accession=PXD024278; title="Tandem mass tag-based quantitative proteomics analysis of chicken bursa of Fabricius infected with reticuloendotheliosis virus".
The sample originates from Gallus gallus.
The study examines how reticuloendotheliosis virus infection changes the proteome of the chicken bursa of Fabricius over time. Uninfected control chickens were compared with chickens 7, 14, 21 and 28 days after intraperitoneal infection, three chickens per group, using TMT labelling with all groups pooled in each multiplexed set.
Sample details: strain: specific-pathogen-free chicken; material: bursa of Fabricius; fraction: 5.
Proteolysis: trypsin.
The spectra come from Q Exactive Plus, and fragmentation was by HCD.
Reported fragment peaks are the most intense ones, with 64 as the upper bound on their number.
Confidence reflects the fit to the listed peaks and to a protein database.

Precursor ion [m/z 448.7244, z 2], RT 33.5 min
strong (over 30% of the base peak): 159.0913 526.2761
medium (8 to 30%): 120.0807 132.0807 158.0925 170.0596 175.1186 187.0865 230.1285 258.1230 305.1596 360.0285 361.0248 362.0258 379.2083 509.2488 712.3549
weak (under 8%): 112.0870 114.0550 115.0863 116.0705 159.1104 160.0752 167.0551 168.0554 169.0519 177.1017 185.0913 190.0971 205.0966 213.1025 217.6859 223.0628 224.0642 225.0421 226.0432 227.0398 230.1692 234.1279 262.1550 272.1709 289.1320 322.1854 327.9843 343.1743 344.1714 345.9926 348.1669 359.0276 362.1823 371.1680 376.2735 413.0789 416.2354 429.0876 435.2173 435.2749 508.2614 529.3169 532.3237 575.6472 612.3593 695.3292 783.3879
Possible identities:
  [+42.0106]-AAWFGFR, probability 0.99
Mods: acetylation on the N-terminus
Formula: C45H57N11O9
Error: +0.2 ppm
Explained intensity: 66%
Backbone bonds with an ion: 6 of 6
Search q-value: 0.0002
Organism: Gallus gallus
Neutral mass: 895.434 Da
Stretches of unproven order: none
Interpreted peaks:
W immonium 159.09
y4 526.28
y3 379.21
F immonium 120.08
y1 175.12
y5 712.35
internal AW-CO 230.13
y1-NH3 158.09
internal AW 258.12
y4-NH3 509.25
y2-NH3 305.16
internal FG-CO 177.10
b1 114.06
internal FG 205.10
y3-NH3 362.18
y6 783.39
y5-NH3²⁺ 348.17
b2 185.09
y2 322.19
y5-NH3 695.33
R-NH3 immonium 112.09
a3 343.17
b3 371.17